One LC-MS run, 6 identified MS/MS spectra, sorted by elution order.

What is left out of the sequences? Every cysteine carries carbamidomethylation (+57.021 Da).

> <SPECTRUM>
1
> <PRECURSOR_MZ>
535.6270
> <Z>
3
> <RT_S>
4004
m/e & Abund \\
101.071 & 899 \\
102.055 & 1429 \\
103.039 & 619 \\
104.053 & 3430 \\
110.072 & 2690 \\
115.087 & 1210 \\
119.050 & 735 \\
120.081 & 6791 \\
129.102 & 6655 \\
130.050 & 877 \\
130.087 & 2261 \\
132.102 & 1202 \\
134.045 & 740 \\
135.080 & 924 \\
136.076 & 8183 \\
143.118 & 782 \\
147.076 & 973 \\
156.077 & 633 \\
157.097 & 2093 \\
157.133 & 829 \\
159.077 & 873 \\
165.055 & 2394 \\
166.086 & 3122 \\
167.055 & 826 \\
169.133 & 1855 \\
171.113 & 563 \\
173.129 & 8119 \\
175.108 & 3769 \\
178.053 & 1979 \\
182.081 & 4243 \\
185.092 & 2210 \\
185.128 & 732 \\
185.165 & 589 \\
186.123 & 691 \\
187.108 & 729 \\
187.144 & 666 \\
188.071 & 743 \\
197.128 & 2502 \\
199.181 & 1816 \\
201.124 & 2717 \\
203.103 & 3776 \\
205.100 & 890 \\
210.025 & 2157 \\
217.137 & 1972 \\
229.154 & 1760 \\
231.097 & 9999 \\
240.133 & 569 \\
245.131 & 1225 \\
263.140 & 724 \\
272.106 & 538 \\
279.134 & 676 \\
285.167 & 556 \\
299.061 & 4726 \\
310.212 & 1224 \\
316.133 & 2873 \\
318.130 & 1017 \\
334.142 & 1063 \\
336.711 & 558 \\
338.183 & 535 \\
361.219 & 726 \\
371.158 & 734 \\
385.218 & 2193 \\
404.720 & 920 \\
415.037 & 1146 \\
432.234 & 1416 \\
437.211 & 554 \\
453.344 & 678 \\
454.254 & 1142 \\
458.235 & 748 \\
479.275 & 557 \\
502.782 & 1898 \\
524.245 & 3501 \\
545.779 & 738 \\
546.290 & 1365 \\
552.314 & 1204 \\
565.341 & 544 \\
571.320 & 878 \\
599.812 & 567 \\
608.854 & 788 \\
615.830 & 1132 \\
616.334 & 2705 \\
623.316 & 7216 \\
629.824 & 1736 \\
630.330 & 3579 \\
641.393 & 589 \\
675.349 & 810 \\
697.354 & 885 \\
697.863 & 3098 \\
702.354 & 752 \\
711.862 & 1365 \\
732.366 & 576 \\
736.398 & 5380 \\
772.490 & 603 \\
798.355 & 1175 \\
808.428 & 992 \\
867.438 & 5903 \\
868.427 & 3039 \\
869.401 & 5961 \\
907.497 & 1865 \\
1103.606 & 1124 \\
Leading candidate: KSHLVNEVPVLASPD
Estimated probability: 0.90
Lower-ranked matches: none found
Modified residues: none | Calculated mass: 1603.8570 Da
Peak identities:
m/z 102.055: imm. E
m/z 110.072: imm. H
m/z 134.045: y1
m/z 231.097: y2
m/z 318.130: y3
m/z 371.158: y4-H2O
m/z 404.720: b7++
m/z 454.254: b8++
m/z 502.782: b9++
m/z 552.314: b10++
m/z 565.341: b5
m/z 608.854: b11++
m/z 808.428: b7
m/z 907.497: b8
m/z 1103.606: b10

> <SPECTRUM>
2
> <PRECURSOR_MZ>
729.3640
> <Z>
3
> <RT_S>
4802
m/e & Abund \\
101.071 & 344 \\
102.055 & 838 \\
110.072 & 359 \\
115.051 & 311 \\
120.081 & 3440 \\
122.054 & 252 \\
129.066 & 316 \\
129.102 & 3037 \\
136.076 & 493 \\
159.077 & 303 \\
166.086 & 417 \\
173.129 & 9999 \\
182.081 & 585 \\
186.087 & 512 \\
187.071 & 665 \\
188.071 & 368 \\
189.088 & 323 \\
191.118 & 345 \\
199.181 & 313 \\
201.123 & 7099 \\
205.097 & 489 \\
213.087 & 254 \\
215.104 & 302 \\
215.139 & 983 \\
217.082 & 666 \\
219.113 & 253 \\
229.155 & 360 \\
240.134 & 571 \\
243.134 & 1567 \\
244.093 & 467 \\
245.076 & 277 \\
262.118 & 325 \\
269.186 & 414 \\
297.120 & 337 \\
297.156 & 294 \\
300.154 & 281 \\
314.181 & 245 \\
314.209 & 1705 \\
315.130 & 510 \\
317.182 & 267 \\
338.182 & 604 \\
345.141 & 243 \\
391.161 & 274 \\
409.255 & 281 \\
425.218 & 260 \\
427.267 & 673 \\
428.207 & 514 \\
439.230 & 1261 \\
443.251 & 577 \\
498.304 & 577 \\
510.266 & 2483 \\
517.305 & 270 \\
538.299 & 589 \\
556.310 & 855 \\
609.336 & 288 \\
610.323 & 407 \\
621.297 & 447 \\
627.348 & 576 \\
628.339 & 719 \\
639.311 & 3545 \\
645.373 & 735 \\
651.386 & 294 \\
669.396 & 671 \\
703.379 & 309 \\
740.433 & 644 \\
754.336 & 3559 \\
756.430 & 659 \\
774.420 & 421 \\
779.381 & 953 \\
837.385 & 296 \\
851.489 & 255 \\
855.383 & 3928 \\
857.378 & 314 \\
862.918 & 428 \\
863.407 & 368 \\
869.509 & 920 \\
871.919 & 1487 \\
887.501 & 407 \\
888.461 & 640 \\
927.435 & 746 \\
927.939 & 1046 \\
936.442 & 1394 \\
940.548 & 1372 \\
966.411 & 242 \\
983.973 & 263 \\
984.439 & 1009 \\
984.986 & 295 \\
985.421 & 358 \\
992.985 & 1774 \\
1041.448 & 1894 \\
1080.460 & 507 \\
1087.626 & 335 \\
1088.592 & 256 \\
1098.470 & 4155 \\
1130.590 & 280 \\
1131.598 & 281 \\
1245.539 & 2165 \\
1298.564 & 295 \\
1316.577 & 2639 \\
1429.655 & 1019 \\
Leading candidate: SLLEGQKIAFGGETDEATRY selected as M+1
Estimated probability: 0.99
Lower-ranked matches: none found
Modified residues: none | Calculated mass: 2184.0699 Da
Peak identities:
m/z 101.071: imm. Q
m/z 102.055: imm. E
m/z 115.051: int GG
m/z 120.081: imm. F
m/z 136.076: imm. Y
m/z 159.077: int EG-CO
m/z 173.129: a2
m/z 182.081: y1
m/z 186.087: int GQ
m/z 187.071: int EG
m/z 189.088: int TD-CO
m/z 191.118: int AF-CO
m/z 201.123: b2
m/z 205.097: int FG
m/z 215.139: int LE-CO
m/z 217.082: int TD
m/z 219.113: int AF
m/z 243.134: int LE
m/z 244.093: int GGE
m/z 245.076: int DE
m/z 262.118: int FGG
m/z 297.120: int EGQ-H2O
m/z 300.154: int LEG
m/z 314.181: int GQK
m/z 314.209: b3
m/z 315.130: int EGQ
m/z 338.182: y2
m/z 345.141: int GGET
m/z 391.161: int FGGE
m/z 427.267: int GQKI
m/z 439.230: y3
m/z 443.251: b4
m/z 510.266: y4
m/z 610.323: b6-H2O
m/z 621.297: y5-H2O
m/z 639.311: y5
m/z 754.336: y6
m/z 756.430: b7
m/z 779.381: y14++
m/z 855.383: y7
m/z 862.918: y16-H2O++
m/z 863.407: y16-NH3++
m/z 869.509: b8
m/z 871.919: y16++
m/z 927.435: y17-H2O++
m/z 927.939: y17-H2O++ 13C
m/z 936.442: y17++
m/z 940.548: b9
m/z 966.411: y8-H2O
m/z 983.973: y18-H2O++
m/z 992.985: y18++
m/z 1041.448: y9
m/z 1080.460: y10-H2O
m/z 1098.470: y10
m/z 1245.539: y11
m/z 1298.564: y12-H2O
m/z 1316.577: y12
m/z 1429.655: y13

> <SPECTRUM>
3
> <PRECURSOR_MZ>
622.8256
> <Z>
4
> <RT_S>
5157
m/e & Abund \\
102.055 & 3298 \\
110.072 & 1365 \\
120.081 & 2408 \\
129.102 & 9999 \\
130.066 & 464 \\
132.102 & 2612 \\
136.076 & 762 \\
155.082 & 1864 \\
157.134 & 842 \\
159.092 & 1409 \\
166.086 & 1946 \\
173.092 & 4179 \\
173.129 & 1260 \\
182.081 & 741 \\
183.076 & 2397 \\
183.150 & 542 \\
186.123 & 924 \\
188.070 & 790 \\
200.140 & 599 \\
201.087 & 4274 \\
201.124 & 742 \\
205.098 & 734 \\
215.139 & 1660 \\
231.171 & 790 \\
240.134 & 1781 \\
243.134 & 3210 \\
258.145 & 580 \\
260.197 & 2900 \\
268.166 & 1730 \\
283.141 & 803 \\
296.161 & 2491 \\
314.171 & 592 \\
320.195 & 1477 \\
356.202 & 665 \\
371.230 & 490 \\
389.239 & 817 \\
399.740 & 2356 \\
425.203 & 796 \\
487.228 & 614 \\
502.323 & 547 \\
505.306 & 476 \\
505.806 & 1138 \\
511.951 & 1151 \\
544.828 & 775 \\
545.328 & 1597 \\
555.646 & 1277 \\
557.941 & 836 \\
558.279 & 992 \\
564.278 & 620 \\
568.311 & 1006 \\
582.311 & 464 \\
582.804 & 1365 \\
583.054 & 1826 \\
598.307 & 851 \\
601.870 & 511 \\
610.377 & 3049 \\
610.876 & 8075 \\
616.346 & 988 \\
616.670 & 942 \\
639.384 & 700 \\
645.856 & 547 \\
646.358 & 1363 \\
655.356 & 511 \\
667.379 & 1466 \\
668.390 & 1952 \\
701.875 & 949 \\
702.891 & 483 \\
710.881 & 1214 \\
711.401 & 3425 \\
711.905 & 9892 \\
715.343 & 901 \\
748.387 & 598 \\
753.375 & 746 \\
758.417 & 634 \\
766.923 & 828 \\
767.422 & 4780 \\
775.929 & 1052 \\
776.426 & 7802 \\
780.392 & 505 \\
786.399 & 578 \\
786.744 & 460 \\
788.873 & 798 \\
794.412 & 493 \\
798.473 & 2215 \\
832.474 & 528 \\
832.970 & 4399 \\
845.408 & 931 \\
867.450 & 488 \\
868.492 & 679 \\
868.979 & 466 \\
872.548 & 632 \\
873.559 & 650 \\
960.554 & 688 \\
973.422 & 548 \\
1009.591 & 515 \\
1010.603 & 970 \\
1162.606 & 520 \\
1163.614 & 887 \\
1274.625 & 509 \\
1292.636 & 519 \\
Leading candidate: DGKWEVEEMKESKLPGDKGLVL selected as M+1
Estimated probability: 0.90
Lower-ranked matches: none found
Modified residues: none | Calculated mass: 2486.2727 Da
Peak identities:
m/z 102.055: imm. E
m/z 132.102: y1
m/z 159.092: imm. W
m/z 231.171: y2
m/z 283.141: b3-H2O
m/z 399.740: y8++
m/z 487.228: b4
m/z 715.343: b6
m/z 788.873: b13++
m/z 798.473: y8
m/z 845.408: b14++
m/z 973.422: b8

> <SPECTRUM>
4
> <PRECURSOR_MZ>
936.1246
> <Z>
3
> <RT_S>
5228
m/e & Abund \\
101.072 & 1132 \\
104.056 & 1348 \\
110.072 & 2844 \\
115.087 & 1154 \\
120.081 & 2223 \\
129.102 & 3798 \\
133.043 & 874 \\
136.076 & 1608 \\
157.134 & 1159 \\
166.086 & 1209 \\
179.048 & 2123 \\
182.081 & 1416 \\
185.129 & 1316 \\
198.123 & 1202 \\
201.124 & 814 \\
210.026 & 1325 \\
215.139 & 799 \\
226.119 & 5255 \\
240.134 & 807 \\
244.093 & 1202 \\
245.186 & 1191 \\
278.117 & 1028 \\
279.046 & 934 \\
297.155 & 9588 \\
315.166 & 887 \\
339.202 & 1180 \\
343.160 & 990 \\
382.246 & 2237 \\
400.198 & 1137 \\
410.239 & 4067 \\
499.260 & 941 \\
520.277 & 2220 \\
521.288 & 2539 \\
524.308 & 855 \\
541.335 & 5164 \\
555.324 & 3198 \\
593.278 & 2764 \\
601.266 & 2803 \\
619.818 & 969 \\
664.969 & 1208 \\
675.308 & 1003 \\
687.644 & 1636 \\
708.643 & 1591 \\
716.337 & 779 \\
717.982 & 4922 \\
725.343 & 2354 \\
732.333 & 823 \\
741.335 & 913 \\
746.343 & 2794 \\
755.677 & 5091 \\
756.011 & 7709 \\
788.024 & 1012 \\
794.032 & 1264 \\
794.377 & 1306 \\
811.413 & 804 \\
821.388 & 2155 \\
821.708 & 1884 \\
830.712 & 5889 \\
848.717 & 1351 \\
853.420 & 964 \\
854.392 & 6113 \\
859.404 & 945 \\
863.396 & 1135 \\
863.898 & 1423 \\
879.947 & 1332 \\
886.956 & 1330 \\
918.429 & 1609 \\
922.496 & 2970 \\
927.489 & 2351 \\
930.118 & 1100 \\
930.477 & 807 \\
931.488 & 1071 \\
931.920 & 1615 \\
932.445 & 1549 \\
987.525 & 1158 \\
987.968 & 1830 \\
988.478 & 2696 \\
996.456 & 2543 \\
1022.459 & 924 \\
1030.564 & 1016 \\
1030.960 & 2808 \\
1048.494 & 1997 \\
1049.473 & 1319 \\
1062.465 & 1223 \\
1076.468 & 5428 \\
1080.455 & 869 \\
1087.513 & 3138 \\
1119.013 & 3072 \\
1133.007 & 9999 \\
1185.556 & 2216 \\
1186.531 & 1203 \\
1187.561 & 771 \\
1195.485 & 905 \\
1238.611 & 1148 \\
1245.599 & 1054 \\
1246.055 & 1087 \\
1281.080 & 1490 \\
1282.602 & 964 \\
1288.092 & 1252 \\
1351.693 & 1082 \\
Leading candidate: RAIVDCGFEHPSEVQHECIPQAIL selected as M+1
Estimated probability: 0.90
Lower-ranked matches: none found
Modified residues: only the fixed ones | Calculated mass: 2804.3374 Da
Peak identities:
m/z 101.072: imm. Q
m/z 110.072: imm. H
m/z 120.081: imm. F
m/z 133.043: imm. C(cam)
m/z 245.186: y2
m/z 297.155: int PQA
m/z 339.202: int IPQ
m/z 410.239: int IPQA
m/z 524.308: y5-NH3
m/z 541.335: y5
m/z 555.324: b5
m/z 593.278: b10++
m/z 741.335: b13-NH3++
m/z 854.392: b15-H2O++
m/z 863.396: b15++
m/z 863.898: b15++ 13C
m/z 930.118: precursor-NH3+++
m/z 931.920: b16++
m/z 996.456: b17++
m/z 1048.494: b9
m/z 1076.468: b18++
m/z 1133.007: b19++
m/z 1185.556: b10
m/z 1281.080: b22++
m/z 1282.602: b11

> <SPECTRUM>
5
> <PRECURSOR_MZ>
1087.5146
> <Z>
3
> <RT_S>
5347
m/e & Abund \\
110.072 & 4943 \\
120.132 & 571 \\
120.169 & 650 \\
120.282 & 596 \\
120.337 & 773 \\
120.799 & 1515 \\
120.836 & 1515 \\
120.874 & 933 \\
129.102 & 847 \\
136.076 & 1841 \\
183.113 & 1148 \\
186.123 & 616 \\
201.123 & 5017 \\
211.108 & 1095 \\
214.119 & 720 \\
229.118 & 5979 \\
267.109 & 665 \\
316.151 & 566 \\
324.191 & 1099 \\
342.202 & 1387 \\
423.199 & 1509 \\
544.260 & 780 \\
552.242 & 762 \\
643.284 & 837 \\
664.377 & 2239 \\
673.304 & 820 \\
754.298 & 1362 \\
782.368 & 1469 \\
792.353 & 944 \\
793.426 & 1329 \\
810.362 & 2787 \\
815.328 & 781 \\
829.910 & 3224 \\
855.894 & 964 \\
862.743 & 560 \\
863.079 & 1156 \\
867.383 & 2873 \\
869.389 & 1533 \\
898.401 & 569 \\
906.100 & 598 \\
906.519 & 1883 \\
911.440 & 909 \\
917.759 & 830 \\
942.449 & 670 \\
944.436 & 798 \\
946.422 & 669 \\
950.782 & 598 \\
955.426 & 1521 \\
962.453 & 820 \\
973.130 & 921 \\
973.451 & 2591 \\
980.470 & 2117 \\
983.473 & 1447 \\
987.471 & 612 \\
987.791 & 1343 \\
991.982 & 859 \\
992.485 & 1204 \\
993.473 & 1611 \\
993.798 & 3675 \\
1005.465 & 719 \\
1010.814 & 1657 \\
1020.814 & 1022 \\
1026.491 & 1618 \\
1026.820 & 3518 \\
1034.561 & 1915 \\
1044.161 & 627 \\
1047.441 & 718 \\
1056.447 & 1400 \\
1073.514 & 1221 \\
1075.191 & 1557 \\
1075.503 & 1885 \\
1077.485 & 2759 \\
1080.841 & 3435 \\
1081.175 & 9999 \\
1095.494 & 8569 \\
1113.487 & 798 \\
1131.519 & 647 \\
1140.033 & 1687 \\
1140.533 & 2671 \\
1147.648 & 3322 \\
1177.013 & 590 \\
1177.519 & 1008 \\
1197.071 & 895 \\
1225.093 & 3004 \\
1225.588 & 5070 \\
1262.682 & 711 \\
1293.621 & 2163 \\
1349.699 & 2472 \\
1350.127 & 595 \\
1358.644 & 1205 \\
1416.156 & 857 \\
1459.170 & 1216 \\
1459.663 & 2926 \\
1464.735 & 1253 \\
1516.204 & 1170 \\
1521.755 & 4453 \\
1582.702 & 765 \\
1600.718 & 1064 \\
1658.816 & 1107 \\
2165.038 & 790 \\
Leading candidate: EVISDEHGIDPTGSYHGDSDLQLERINVY selected as M+2
Estimated probability: 0.99
Lower-ranked matches: none found
Modified residues: none | Calculated mass: 3257.5113 Da
Peak identities:
m/z 110.072: imm. H
m/z 136.076: imm. Y
m/z 186.123: int NV-CO
m/z 201.123: a2
m/z 211.108: b2-H2O
m/z 214.119: int NV
m/z 229.118: b2
m/z 267.109: int EH
m/z 316.151: int ISD
m/z 324.191: b3-H2O
m/z 342.202: b3
m/z 423.199: int HGID
m/z 544.260: b5
m/z 643.284: int PTGSYH
m/z 664.377: y5
m/z 673.304: b6
m/z 782.368: a7
m/z 792.353: b7-H2O
m/z 793.426: y6
m/z 810.362: b7
m/z 829.910: y14++
m/z 867.383: b8
m/z 869.389: b16++
m/z 911.440: y15++
m/z 955.426: b18++
m/z 962.453: b9-H2O
m/z 980.470: b9
m/z 983.473: y17++
m/z 1010.814: y27+++
m/z 1034.561: y8
m/z 1047.441: b20-H2O++
m/z 1056.447: b20++
m/z 1073.514: y19-H2O++
m/z 1077.485: b10-H2O
m/z 1080.841: precursor-H2O+++
m/z 1081.175: precursor-NH3+++
m/z 1095.494: b10
m/z 1131.519: y20-NH3++
m/z 1140.033: y20++
m/z 1140.533: y20++ 13C
m/z 1147.648: y9
m/z 1177.013: b22++
m/z 1177.519: b22++ 13C
m/z 1225.093: y22++
m/z 1225.588: y22++ 13C
m/z 1262.682: y10
m/z 1349.699: y11
m/z 1459.170: y26++
m/z 1459.663: y26++ 13C
m/z 1464.735: y12
m/z 1521.755: y13
m/z 1582.702: b15-H2O
m/z 1600.718: b15
m/z 1658.816: y14

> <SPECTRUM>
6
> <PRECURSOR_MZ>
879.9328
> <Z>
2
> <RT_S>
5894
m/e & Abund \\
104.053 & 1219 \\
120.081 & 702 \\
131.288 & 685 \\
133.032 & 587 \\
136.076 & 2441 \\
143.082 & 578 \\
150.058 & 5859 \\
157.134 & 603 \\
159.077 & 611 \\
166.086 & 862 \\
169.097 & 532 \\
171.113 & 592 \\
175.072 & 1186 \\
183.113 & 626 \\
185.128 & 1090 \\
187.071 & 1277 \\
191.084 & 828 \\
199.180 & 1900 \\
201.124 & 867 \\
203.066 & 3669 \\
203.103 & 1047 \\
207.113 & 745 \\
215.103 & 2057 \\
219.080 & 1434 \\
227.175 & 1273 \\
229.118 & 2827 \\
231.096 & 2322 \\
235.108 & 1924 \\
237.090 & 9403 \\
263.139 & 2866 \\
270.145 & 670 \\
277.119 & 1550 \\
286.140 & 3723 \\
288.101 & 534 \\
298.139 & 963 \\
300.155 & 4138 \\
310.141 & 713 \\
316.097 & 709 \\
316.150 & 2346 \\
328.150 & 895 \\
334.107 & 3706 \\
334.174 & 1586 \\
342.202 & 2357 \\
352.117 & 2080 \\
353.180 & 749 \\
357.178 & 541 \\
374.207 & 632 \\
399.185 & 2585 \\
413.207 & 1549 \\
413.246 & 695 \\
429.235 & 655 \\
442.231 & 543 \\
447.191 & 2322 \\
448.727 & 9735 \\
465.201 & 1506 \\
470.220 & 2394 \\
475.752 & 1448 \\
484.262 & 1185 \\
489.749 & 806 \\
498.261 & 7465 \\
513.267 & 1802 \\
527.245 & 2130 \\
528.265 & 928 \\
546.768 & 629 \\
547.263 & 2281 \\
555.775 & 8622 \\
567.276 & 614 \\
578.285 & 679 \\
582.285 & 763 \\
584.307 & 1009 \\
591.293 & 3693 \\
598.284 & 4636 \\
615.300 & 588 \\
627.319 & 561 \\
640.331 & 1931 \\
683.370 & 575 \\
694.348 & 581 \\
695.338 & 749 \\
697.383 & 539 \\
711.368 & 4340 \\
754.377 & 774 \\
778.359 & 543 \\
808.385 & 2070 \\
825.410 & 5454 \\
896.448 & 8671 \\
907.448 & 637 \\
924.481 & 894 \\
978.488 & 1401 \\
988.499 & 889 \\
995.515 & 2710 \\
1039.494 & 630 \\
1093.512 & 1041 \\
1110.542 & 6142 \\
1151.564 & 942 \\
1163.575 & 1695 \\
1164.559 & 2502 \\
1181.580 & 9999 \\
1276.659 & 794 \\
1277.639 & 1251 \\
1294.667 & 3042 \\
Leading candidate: APTEAQLNAVDALIDSM
Estimated probability: 0.98
Lower-ranked matches: none found
Modified residues: none | Calculated mass: 1757.8506 Da
Peak identities:
m/z 104.053: imm. M
m/z 150.058: y1
m/z 157.134: int AL-CO
m/z 159.077: int DA-CO
m/z 169.097: b2
m/z 171.113: int AV
m/z 175.072: int DS-CO
m/z 185.128: int AL
m/z 187.071: int DA
m/z 199.180: int LI-CO
m/z 201.124: int ID-CO
m/z 203.066: int DS
m/z 203.103: int TE-CO
m/z 215.103: int VD
m/z 219.080: y2-H2O
m/z 227.175: int LI
m/z 229.118: int ID
m/z 231.096: int TE
m/z 237.090: y2
m/z 270.145: b3
m/z 286.140: int AVD
m/z 298.139: int IDS-H2O
m/z 300.155: int DAL
m/z 310.141: int PTE-H2O
m/z 316.150: int IDS
m/z 328.150: int PTE
m/z 334.107: y3-H2O
m/z 342.202: int LID
m/z 352.117: y3
m/z 357.178: int AVDA
m/z 399.185: b4
m/z 429.235: int LIDS
m/z 442.231: a5
m/z 447.191: y4-H2O
m/z 465.201: y4
m/z 470.220: b5
m/z 527.245: int PTEAQ
m/z 578.285: y5
m/z 598.284: b6
m/z 640.331: int PTEAQL
m/z 683.370: a7
m/z 711.368: b7
m/z 808.385: b8-NH3
m/z 825.410: b8
m/z 896.448: b9
m/z 978.488: b10-NH3
m/z 995.515: b10
m/z 1093.512: b11-NH3
m/z 1110.542: b11
m/z 1163.575: b12-H2O
m/z 1164.559: b12-NH3
m/z 1181.580: b12
m/z 1276.659: b13-H2O
m/z 1277.639: b13-NH3
m/z 1294.667: b13

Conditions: Sample from Homo sapiens. Sarkosyl-insoluble filaments, HFIP disassembly, urea, reduction/alkylation, chymotrypsin digestion, STAGE-tip fractionation (5-60% MeCN), nanoLC C18, Q Exactive Plus, DDA top15. The sample: material: prefrontal cortex, sarkosyl-insoluble filament extract; clinical group: FTLD-TDP type C; extract: sarkosyl-insoluble, chymotrypsin digest; fraction: 3. enzyme=chymotrypsin. Instrument used: Q Exactive Plus. Fragmentation used: HCD.